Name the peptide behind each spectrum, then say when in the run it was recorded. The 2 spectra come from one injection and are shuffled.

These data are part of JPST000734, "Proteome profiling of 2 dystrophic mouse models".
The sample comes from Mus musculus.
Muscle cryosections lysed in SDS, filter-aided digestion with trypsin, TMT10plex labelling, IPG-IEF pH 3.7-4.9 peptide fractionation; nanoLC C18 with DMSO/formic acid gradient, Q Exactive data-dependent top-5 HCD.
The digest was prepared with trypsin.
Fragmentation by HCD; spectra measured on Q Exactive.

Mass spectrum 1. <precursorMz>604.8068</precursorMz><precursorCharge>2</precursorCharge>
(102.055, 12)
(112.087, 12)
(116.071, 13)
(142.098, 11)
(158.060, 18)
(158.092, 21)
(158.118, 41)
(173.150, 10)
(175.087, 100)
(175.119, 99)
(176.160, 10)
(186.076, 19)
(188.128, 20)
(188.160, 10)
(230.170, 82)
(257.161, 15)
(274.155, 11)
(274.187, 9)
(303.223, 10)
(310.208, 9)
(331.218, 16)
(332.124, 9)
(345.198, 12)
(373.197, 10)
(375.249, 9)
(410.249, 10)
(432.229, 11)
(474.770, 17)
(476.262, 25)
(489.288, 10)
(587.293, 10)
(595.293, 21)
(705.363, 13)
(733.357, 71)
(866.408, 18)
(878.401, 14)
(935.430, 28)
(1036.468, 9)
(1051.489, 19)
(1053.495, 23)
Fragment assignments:
  175.119 y1 +R
  274.187 y2 +V
  476.262 y3 +W(+15.99)
  878.401 y7
  331.218 b1 +(+229.16)-T
  489.288 b3 +GT
  733.357 b5 +DE
  935.430 b6 +W(+15.99)
  158.092 y1-NH3
  257.161 y2-NH3
  587.293 y4-H2O
  303.223 a1
  705.363 a5
  102.055 imm E
  112.087 imm R-NH3
  230.170 intact tag
Likeliest peptide: (+229.16)-TGTDEW(+15.99)VR
Estimated probability: 90%
Retention time: 25.4 min

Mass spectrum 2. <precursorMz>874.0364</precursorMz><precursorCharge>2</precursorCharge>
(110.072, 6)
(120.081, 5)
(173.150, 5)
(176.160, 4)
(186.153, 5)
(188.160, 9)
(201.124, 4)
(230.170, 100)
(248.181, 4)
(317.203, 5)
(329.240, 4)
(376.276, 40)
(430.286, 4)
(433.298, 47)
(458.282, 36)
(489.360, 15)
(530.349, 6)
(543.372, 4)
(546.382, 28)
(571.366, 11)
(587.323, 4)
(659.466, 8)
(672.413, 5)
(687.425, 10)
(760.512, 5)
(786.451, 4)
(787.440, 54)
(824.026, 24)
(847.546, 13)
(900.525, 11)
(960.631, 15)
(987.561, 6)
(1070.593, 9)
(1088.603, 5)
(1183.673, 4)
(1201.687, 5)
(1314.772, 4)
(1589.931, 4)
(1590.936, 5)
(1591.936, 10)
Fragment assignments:
  376.276 y1 +K(+229.16)
  433.298 y2 +G
  546.382 y3 +I
  659.466 y4 +I
  760.512 y5 +T
  847.546 y6 +S
  960.631 y7 +I
  458.282 b1 +(+229.16)-K(+100.02)
  571.366 b2 +L
  672.413 b3 +T
  787.440 b4 +D
  900.525 b5 +I
  987.561 b6 +S
  1088.603 b7 +T
  1201.687 b8 +I
  1314.772 b9 +I
  1070.593 b7-H2O
  1183.673 b8-H2O
  430.286 a1
  543.372 a2
  201.124 internal-IS
  230.170 intact tag
Likeliest peptide: (+229.16)-K(+100.02)LTDISTIIGK(+229.16)
Estimated probability: 90%
Retention time: 57.4 min